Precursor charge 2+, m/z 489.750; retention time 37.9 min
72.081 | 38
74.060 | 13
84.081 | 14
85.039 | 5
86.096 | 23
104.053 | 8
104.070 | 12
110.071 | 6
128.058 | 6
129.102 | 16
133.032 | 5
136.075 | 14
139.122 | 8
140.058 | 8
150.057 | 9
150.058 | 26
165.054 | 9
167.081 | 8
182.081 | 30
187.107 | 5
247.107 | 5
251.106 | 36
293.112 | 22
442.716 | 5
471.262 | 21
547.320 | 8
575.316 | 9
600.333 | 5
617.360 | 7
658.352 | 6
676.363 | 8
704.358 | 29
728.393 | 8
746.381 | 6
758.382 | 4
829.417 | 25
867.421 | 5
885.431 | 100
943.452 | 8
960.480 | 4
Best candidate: VSKGDLQTM
Certainty: high, 98%
Formula: C40H71N11O15S
Calculated mass: 977.4852 Da
Share of listed intensity explained: 30%
Bond coverage: 4 of 8
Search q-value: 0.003
Protein match: SUN domain-containing protein 1 (SUN1, O94901)
Location: 542-550
Taxon: Homo sapiens
Neutral mass: 977.485 Da
Order taken from the database: V1-S2, K3-L6
Ions assigned: [(150.058, "y(1)"), (251.106, "y(2)"), (187.107, "b(2)"), (600.333, "b(6)"), (728.393, "b(7)"), (72.081, "Imm-V"), (74.060, "Imm-T"), (84.081, "Imm-K-NH3"), (86.096, "Imm-L/I"), (104.053, "Imm-M")]

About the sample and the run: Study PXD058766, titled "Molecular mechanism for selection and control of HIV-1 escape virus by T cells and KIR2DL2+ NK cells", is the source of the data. Species listed for the study: Homo sapiens and Human immunodeficiency virus 1. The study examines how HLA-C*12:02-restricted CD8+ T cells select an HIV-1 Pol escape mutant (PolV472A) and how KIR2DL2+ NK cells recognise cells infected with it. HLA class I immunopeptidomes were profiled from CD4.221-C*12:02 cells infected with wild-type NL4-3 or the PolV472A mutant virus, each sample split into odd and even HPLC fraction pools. Sample conditions: strain: CD4.221-C*12:02; material: B lymphoblastoid cells; treatment: HIV-1 NL4-3 infection; genotype: virus wild type; time: 3 days post infection; extract: HLA class I peptides (W6/32 immunoprecipitation); fraction: odd fraction pool. No protease was used to prepare these peptides. Spectra were acquired on Q Exactive HF.